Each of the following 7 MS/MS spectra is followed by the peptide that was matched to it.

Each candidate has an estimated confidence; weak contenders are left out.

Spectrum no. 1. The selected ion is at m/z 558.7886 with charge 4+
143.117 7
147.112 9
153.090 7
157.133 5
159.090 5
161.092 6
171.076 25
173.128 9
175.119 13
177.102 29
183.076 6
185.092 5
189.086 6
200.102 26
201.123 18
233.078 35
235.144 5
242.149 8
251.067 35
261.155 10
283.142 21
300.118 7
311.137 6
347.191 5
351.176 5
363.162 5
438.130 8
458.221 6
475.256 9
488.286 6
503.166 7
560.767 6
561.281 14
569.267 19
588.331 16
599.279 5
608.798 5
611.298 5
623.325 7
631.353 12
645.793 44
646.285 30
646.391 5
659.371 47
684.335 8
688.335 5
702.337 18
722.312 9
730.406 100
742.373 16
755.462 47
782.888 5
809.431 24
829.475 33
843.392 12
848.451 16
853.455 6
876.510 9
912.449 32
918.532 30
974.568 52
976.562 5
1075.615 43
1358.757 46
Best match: KSTDHPKYSDMIVAAIQAEK [90%]
PTMs: none
Share of listed intensity explained: 30%
Organism: Homo sapiens
Residues the ladder does not order: K1-H5, P6-M11, A18-E19
Peak assignments:
- y1, 147.11
- VAA internal, 242.15
- y3, 347.19
- y4-NH3, 458.22
- y4, 475.26
- b5, 569.27
- y5, 588.33
- b11²⁺, 645.79
- y6, 659.37
- b12²⁺, 702.34
- PKYSDM internal, 722.31
- y7, 730.41
- y8, 829.48

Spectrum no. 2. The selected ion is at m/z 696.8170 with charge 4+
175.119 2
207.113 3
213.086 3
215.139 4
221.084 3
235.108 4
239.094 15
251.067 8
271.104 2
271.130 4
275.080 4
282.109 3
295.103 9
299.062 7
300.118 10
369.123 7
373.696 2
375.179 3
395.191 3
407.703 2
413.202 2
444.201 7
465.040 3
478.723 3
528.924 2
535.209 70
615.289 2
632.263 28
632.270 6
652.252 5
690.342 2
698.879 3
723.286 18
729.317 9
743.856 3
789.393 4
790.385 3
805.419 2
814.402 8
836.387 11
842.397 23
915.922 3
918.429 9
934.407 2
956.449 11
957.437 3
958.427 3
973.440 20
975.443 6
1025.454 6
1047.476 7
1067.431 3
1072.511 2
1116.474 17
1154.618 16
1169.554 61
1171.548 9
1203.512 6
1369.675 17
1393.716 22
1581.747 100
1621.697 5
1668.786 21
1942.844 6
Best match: RMSC[Carbamidomethyl]PPLNC[Carbamidomethyl]SPDSLPVHIAGQC[Carbamidomethyl]C[Carbamidomethyl]K [99%]
PTMs: carbamidomethylation on C4, carbamidomethylation on C9, carbamidomethylation on C22 and carbamidomethylation on C23
Share of listed intensity explained: 69%
Organism: Homo sapiens
Residues the ladder does not order: R1-S3, P11-D12, S13-L14, G20-K24
Peak assignments:
- PD internal, 213.09
- NC[Carbamidomethyl] internal, 275.08
- SPD-H2O internal, 282.11
- SPD internal, 300.12
- b3, 375.18
- PDSL internal, 413.20
- b8²⁺, 478.72
- b4, 535.21
- b5, 632.26
- y5, 652.25
- y6, 723.29
- b6, 729.32
- a7, 814.40
- y7, 836.39
- b7, 842.40
- b8, 956.45
- y8, 973.44
- y9, 1072.51
- b9, 1116.47
- y10, 1169.55
- b10, 1203.51
- y12, 1369.68
- y14, 1581.75
- y15, 1668.79
- y17, 1942.84

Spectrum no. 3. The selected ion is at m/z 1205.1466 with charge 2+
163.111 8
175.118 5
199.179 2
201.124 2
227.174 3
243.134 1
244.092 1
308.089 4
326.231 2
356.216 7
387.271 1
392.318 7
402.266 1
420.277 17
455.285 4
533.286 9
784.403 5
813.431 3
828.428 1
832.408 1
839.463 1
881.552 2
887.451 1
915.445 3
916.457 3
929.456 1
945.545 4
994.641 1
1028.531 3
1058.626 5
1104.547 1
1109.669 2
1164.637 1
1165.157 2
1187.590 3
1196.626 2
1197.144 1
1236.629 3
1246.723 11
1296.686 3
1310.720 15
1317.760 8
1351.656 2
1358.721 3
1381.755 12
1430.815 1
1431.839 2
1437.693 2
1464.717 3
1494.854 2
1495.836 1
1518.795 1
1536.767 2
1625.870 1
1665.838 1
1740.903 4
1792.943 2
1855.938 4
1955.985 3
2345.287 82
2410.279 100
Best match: LLEVVDDMLAHDIAQLM[Oxidation]VLVR [99%]
PTMs: oxidation on M17
Share of listed intensity explained: 31%
Organism: Homo sapiens
Residues the ladder does not order: A14-Q15, L16-V18, L19-V20
Peak assignments:
- y1, 175.12
- a2, 199.18
- b2, 227.17
- b3, 356.22
- y3, 387.27
- b4, 455.29
- b7, 784.40
- y14²⁺, 813.43
- b15²⁺, 832.41
- y8-CH4SO, 881.55
- a8, 887.45
- b8, 915.45
- y8, 945.55
- y9-CH4SO, 994.64
- b9, 1028.53
- y9, 1058.63
- y10-CH4SO, 1109.67
- precursor-NH3²⁺, 1196.63
- b11, 1236.63
- y11-CH4SO, 1246.72
- y11, 1310.72
- y12-CH4SO, 1317.76
- b12, 1351.66
- y12, 1381.76
- b13, 1464.72
- y13, 1494.85
- y14, 1625.87
- y15, 1740.90
- y16, 1855.94

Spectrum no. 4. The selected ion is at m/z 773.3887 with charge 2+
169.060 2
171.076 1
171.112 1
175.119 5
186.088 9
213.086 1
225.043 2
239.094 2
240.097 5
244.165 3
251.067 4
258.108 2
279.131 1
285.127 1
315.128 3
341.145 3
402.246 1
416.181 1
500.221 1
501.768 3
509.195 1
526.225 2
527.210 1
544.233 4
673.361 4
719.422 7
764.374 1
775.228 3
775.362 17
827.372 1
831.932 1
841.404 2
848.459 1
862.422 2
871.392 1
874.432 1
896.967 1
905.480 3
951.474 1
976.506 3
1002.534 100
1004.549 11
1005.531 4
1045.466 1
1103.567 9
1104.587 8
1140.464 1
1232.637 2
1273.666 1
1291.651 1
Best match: GQEQTPGEGFIQVR [99%]
PTMs: none
Share of listed intensity explained: 64%
Organism: Homo sapiens
Residues the ladder does not order: G1-Q2, G9-I11, Q12-V13
Peak assignments:
- b2-NH3, 169.06
- y1, 175.12
- b2, 186.09
- QE-H2O internal, 240.10
- QE internal, 258.11
- b3, 315.13
- PGEG internal, 341.15
- y3, 402.25
- y9²⁺, 501.77
- b5-H2O, 526.23
- b5-NH3, 527.21
- b5, 544.23
- y6, 719.42
- precursor-H2O²⁺, 764.37
- y7, 848.46
- y8, 905.48
- y9, 1002.53
- y10, 1103.57

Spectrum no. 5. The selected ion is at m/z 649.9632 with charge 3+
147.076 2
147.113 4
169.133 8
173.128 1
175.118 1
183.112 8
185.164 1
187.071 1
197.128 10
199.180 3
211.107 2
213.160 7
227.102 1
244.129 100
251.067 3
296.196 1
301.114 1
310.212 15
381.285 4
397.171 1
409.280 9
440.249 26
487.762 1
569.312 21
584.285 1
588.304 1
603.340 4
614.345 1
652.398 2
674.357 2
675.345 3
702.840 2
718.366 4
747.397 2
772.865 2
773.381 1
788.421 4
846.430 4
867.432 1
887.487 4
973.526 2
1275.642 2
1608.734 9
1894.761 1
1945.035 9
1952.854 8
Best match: [Gln->pyro-Glu]-QVEGM[Oxidation]EDWKQDSQLQK [90%]
PTMs: cyclisation to pyroglutamate on the N-terminus and oxidation on M5
Share of listed intensity explained: 13%
Organism: Homo sapiens
Residues the ladder does not order: Q1-V2, D7-W8, S12-Q15
Peak assignments:
- y1, 147.11
- a2, 183.11
- b2, 211.11
- b4, 397.17
- y8²⁺, 487.76
- y5, 603.34
- y11²⁺, 702.84
- y6, 718.37
- y7, 846.43
- y10, 1275.64
- y13, 1608.73

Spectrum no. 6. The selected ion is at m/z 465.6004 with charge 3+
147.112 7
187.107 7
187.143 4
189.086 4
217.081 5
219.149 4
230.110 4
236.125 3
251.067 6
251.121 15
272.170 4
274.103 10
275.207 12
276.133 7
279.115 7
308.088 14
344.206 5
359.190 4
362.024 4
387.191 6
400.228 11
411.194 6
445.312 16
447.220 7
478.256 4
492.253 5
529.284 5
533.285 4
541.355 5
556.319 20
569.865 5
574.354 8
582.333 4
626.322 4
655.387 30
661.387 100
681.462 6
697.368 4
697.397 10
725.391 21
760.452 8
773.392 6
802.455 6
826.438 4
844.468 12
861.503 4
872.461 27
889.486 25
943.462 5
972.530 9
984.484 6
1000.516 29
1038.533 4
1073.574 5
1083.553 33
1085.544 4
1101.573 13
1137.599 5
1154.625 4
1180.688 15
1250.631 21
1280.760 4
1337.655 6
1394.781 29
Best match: DVSGPLRELRPR [90%]
PTMs: none
Share of listed intensity explained: 14%
Organism: Homo sapiens
Residues the ladder does not order: D1-V2, S3-R7, L9-R10, P11-R12
Peak assignments:
- a2, 187.11
- y2, 272.17
- y4, 541.36
- y10-NH3²⁺, 582.33
- a7, 697.40
- b7, 725.39
- y10, 1180.69
- precursor, 1394.78

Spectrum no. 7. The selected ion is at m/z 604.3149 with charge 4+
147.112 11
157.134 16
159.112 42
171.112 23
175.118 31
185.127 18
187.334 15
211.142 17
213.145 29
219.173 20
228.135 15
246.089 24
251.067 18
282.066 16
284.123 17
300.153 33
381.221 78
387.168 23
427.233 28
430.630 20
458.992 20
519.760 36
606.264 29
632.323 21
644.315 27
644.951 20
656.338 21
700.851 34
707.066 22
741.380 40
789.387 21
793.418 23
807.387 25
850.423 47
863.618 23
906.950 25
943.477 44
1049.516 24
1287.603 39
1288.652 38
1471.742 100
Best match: MNSVVALDLAISKETDAFQPHK [90%]
PTMs: none
Share of listed intensity explained: 39%
Organism: Homo sapiens
Residues the ladder does not order: M1-N2, S3-L7, D8-L9, S12-A17, F18-Q19, P20-H21
Peak assignments:
- y1, 147.11
- b2, 246.09
- ALD internal, 300.15
- y3, 381.22
- y11²⁺, 644.32
- y5, 656.34
- y12²⁺, 700.85
- y15²⁺, 850.42
- b9, 943.48
- y11, 1287.60
- y13, 1471.74

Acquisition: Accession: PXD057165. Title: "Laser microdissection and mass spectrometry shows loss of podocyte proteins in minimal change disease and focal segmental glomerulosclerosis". The sample under study is from Homo sapiens. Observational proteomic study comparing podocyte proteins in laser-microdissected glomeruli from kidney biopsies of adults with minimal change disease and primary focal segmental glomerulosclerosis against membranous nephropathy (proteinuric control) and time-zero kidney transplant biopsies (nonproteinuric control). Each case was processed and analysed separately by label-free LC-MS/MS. FFPE kidney sections on PEN slides, deparaffinized; glomeruli laser-microdissected; proteins extracted by heating at 98°C in Tris/zwittergent, reduced with TCEP, alkylated with iodoacetamide, digested with trypsin/LysC; label-free LC-MS/MS on Q Exactive. Enzymatic digestion was performed using trypsin. What were the spectra measured on? Q Exactive.